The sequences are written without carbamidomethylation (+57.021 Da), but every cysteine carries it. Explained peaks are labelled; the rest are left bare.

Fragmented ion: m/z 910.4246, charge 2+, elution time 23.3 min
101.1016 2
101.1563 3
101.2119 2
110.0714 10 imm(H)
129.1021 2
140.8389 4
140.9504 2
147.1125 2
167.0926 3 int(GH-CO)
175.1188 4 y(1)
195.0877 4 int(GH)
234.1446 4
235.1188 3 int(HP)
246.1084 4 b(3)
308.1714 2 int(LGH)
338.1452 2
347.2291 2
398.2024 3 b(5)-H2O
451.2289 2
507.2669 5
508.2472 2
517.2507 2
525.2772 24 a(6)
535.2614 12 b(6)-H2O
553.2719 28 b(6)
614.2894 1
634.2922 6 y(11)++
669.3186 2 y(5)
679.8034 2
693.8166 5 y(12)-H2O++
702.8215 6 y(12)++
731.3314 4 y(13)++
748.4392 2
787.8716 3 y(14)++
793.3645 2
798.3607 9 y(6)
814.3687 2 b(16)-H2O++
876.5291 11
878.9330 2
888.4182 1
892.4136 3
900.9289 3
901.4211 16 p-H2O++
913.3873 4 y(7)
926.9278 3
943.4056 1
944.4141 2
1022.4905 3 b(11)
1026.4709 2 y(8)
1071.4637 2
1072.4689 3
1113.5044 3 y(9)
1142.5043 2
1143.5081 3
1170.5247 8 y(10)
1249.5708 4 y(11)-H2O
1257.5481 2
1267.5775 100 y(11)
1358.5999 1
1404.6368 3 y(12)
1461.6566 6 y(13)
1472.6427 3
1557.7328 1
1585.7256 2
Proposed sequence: SGTLGHPGSLDETTYER
Confidence in the match: very strong
Calculated mass: 1818.8384 Da
Cleavages seen: 11 of 16
Source protein: Frataxin, mitochondrial (FXN, Q16595)
Species: Homo sapiens
Order taken from the database: S1-T3, T13-E16
Likely also present: RQAEEAEEQANTNLSK/2 at m/z 909.43, with y(1) 147.1125, y(2) 234.1446, y(3) 347.2291, b(5) 614.2894, b(8) 943.4056, b(9) 1071.4637, b(10) 1142.5043

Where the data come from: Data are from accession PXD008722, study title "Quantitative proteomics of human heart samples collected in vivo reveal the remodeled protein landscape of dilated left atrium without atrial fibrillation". Taxonomy: Homo sapiens. Sample details: material: right atrium biopsy; clinical group: mitral valve regurgitation; fraction: 5. Proteolysis: trypsin. Fragmentation was carried out by HCD, with Q Exactive as the instrument.